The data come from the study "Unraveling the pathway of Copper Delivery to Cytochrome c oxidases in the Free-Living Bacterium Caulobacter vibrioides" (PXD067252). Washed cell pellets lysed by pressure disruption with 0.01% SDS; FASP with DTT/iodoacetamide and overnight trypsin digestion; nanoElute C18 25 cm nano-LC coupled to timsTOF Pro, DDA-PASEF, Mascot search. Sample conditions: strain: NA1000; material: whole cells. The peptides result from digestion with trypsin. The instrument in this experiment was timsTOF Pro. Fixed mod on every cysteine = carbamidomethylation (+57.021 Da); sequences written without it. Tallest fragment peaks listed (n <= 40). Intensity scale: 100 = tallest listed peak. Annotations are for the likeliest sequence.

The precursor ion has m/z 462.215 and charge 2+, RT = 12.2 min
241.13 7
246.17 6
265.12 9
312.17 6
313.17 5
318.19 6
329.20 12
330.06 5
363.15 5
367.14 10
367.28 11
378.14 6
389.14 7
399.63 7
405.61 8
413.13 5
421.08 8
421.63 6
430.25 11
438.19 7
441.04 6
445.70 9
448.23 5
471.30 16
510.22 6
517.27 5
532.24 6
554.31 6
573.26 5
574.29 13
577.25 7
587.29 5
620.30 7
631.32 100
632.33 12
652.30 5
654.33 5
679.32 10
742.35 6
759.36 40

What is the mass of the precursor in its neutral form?
Using (m/z − 1.00728) × 2, the mass is 922.415 Da.

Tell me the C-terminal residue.
Arginine [R].

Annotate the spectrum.
265.12  a2
329.20  y3
389.14  b4-18
430.25  y4
517.27  y5
574.29  y6
631.32  y7
742.35  y8-18

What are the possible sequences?
YEGGSTPGR
P(correct): 99%